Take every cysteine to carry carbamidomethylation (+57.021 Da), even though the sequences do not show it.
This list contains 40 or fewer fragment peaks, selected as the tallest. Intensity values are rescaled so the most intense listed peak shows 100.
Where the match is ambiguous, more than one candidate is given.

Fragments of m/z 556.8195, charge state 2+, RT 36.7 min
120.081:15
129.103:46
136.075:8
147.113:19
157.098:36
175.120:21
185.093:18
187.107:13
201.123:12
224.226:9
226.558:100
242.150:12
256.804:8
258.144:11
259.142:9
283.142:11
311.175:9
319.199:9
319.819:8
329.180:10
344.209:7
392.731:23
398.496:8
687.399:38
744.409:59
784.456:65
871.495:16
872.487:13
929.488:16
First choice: AGLSPPGTLTAK
ID confidence: probable
Modifications: none; Molecular formula: C49H85N13O16; Theoretical neutral mass: 1111.6237 Da; Bond coverage: 5 of 11; Precursor neutral mass: 1111.624 Da
Peak labels: y8 = 784.456 | y1-H2O = 129.103 | y7 = 687.399 | y8++ = 392.731 | y1 = 147.113 | y9 = 871.495 | b3 = 242.150 | y2-NH3 = 201.123 | GLS internal = 258.144 | b4 = 329.180 | b4-H2O = 311.175 | y3 = 319.199 | y7++ = 344.209

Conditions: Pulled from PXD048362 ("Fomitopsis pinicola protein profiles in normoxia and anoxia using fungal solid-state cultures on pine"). The sample originates from Fomitopsis pinicola. Digestion protease: trypsin. Spectrometer: Orbitrap Exploris 480.